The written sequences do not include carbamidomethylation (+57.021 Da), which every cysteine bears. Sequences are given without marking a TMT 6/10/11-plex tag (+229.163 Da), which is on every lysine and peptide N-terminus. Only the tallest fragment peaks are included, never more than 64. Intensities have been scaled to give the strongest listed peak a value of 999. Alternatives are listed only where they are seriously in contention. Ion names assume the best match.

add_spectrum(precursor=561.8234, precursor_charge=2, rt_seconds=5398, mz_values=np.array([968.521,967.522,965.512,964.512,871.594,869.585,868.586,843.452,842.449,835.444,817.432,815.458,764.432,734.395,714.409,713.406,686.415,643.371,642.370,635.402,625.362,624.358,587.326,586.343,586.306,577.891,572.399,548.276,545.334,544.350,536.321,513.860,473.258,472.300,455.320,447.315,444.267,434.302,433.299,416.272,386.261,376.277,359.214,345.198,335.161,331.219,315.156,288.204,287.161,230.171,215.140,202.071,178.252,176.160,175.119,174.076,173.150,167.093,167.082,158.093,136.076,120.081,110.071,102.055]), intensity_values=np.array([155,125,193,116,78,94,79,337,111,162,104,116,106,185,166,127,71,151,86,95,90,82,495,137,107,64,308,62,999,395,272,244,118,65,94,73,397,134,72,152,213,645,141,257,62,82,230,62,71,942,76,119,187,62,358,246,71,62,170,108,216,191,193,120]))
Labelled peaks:
175.119 → y1 +R
288.204 → y2 +L
536.321 → y4 +FT
764.432 → y6 +LD
359.214 → b1 +E
472.300 → b2 +L
587.326 → b3 +D
734.395 → b4 +F
835.444 → b5 +T
158.093 → y1-NH3
817.432 → b5-H2O
331.219 → a1
102.055 → imm. E
120.081 → imm. F
230.171 → intact tag
Best match: ELDFTLR
Estimated probability: 99%
Modifications: only the fixed ones
Theoretical neutral mass: 1121.6284 Da
Backbone bonds with an ion: 6 of 6
Source protein: Transcriptional regulator, MerR family (Dhaf_2100, B8FRZ8)
Protein positions: 56-62
Stretches of unproven order: none

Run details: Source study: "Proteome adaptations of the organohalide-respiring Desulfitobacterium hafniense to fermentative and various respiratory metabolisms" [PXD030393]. This sample is of Desulfitobacterium hafniense DCB-2 origin. Cell pellets sonicated, SDS-solubilised, FASP digestion with Lys-C/trypsin, TMT10plex labelling, pooled, OFF-Gel fractionation into 12 fractions; nano RP C18 LC on Orbitrap Fusion Lumos, top-speed DDA with HCD. Protein digestion was performed with trypsin. Mass spectrometer: Orbitrap Fusion Lumos. Fragmentation method: HCD.